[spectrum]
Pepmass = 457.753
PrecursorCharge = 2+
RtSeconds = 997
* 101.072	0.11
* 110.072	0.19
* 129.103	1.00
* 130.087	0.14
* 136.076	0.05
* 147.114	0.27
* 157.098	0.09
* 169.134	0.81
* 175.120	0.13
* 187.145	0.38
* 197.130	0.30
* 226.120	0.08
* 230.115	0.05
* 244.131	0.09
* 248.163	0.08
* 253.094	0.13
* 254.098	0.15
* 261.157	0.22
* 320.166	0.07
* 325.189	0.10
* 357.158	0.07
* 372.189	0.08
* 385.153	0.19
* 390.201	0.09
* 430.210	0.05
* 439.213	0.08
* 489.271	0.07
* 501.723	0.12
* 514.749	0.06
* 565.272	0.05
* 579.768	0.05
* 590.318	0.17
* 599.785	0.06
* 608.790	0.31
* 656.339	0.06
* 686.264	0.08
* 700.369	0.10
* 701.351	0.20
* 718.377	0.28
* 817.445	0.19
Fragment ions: 147.11 = y1+, 261.16 = y2+, 390.20 = y3+, 489.27 = y4+, 590.32 = y5+, 718.38 = y6+, 817.45 = y7+, 197.13 = b2+, 325.19 = b3+, 129.10 = y1-H2O+, 130.09 = y1-NH3+, 244.13 = y2-NH3+, 372.19 = y3-H2O+, 700.37 = y6-H2O+, 701.35 = y6-NH3+, 169.13 = a2+, 230.12 = internal QT, 101.07 = immonium Q
Rank 1: PVQTVENK
Reliability: 99%
Modifications: none | Molecular formula: C39H67N11O14 | Calculated monoisotopic mass: 913.4869 Da | Backbone bonds with an ion: 7 of 7 | Protein match: Carboxypeptidase D (CPD, O75976) | Stretches of unproven order: none

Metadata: Organism of origin: Homo sapiens. Conditions of this sample: material: saliva; clinical group: healthy. Digested with trypsin. Fragmented by HCD.